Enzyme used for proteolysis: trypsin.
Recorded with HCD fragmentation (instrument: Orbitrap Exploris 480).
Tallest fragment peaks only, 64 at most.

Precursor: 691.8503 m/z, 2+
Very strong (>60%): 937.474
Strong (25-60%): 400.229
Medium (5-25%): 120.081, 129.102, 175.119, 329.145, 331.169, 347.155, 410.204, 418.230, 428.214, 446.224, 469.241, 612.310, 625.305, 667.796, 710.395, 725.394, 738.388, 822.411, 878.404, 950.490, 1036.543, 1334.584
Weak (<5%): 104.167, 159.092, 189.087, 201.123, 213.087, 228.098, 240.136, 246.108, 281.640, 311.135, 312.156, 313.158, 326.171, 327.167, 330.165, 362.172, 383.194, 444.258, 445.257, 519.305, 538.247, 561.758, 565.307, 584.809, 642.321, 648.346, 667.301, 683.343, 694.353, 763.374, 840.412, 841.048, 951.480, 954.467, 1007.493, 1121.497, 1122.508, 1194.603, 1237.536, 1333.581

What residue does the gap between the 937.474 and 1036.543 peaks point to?
gap=99.069; residue=valine (V); residue mass=99.068

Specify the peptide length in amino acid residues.
14 residues long.

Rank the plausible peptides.
TSGTVPDLPDPAGR - 99%

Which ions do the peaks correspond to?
{"y1": 175.119, "y4": 400.229, "y6": 612.310, "y7": 725.394, "y9": 937.474, "y9^2+": 469.241, "y10": 1036.543, "y12": 1194.603, "b2": 189.087, "b3": 246.108, "b4": 347.155, "b5": 446.224, "y8-18": 822.411, "b3-18": 228.098, "b4-18": 329.145, "b5-18": 428.214, "a5": 418.230, "internal TV": 201.123, "internal PD": 213.087, "internal VPD": 312.156, "internal PDL": 326.171, "internal PDLPD": 538.247}